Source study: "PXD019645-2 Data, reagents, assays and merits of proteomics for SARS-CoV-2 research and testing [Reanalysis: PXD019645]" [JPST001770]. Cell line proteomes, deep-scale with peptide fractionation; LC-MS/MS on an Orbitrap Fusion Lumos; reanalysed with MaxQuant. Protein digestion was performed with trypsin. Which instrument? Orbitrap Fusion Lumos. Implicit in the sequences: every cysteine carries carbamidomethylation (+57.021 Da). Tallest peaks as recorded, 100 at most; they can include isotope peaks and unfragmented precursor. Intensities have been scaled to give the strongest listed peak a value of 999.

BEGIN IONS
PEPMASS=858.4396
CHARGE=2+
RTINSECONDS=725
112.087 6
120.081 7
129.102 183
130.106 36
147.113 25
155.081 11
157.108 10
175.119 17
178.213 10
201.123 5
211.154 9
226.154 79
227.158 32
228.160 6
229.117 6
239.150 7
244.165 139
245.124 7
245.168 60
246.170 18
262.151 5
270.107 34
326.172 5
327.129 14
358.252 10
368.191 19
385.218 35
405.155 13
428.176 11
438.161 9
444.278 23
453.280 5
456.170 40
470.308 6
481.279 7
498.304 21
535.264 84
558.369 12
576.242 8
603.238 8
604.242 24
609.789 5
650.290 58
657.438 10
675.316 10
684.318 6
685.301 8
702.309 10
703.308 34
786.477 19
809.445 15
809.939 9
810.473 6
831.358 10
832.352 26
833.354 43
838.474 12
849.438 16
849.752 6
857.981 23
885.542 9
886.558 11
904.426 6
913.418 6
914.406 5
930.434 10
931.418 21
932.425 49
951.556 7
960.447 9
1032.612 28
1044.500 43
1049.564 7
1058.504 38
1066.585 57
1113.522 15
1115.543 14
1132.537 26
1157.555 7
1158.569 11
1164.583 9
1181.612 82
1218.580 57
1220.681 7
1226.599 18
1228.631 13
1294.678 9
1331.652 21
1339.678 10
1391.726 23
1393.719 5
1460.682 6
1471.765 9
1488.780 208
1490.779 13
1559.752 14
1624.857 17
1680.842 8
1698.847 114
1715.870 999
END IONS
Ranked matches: {"RVEIPGSVLDDLCSR": 0.99}
Formula: C71H122N22O25S
Calculated mass: 1714.8672 Da
Labelled peaks: {"175.119": "y1", "262.151": "y2", "535.264": "y4", "650.290": "y5", "1218.580": "y11", "609.789": "y11(2+)", "1331.652": "y12", "385.218": "b3", "498.304": "b4", "838.474": "b8", "951.556": "b9", "1066.585": "b10", "1181.612": "b11", "157.108": "y1-H2O", "245.124": "y2-NH3", "405.155": "y3-NH3", "960.447": "y8-NH3", "239.150": "b2-NH3", "368.191": "b3-NH3", "481.279": "b4-NH3", "1049.564": "b10-NH3", "1164.583": "b11-NH3", "470.308": "a4", "849.438": "p-H2O(2+)", "1715.870": "p", "112.087": "R-NH3 immonium"}